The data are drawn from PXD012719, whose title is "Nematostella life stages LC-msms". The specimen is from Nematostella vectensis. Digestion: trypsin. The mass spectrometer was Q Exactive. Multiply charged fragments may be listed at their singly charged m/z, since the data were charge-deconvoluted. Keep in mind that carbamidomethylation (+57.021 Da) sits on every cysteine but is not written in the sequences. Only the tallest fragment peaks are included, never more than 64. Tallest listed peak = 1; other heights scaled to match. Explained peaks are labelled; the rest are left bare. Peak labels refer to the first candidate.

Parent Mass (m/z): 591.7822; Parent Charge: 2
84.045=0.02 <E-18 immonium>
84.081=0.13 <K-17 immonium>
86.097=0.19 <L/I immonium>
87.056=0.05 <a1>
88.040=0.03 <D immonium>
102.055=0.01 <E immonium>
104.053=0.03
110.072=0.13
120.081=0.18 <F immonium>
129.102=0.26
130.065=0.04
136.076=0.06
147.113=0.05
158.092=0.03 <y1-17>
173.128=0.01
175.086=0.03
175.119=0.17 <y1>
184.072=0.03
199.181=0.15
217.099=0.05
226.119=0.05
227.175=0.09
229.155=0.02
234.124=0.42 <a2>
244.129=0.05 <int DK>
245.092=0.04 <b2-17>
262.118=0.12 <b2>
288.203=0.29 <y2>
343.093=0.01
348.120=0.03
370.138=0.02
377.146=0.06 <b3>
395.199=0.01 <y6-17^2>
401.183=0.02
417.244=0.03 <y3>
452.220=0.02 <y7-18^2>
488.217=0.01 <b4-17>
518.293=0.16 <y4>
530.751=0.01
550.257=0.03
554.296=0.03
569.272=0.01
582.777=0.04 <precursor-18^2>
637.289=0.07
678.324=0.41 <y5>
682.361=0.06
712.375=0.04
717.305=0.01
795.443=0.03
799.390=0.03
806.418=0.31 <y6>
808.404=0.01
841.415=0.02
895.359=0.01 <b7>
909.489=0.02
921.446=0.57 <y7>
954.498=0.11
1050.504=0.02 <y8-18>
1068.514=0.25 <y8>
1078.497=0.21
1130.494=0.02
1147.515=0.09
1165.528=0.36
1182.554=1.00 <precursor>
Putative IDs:
  NFDKCTELR 99%
Modifications: only the fixed ones | Formula: C49H79N15O17S | Error: -0.1 ppm | Bonds covered: 8 of 8 | Protein's organism: Nematostella vectensis | Specificity: one end was not made by the enzyme